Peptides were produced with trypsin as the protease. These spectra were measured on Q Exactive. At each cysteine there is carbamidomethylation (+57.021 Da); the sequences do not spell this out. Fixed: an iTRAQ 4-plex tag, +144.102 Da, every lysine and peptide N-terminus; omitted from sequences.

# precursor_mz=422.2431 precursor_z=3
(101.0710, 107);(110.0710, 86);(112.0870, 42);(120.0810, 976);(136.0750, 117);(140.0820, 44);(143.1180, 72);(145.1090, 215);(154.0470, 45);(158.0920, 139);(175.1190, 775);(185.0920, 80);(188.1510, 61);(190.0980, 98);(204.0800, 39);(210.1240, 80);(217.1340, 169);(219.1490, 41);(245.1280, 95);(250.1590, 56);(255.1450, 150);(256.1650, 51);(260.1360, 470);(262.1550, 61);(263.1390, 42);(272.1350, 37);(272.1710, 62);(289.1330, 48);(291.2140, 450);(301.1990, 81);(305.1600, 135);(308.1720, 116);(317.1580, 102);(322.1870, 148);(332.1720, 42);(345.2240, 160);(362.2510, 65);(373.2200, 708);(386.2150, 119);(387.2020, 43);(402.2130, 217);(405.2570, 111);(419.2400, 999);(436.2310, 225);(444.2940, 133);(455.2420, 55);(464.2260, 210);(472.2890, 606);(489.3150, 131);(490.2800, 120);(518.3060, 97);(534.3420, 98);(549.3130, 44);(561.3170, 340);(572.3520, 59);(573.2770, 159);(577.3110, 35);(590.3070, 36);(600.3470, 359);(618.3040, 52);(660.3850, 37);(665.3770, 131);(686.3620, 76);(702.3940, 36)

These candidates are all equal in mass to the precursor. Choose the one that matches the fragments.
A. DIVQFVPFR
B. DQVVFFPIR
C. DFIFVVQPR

Option A.

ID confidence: 0.99
Peak labels:
101.0710 → Q immonium
112.0870 → R-NH3 immonium
120.0810 → F immonium
145.1090 → cleaved tag
158.0920 → y1-NH3
175.1190 → y1
210.1240 → y3++
217.1340 → internal-PF-CO
245.1280 → internal-PF
260.1360 → b1
305.1600 → y2-NH3
322.1870 → y2
345.2240 → a2
373.2200 → b2
402.2130 → y3-NH3
419.2400 → y3
444.2940 → a3
472.2890 → b3
518.3060 → y4
572.3520 → a4
600.3470 → b4
665.3770 → y5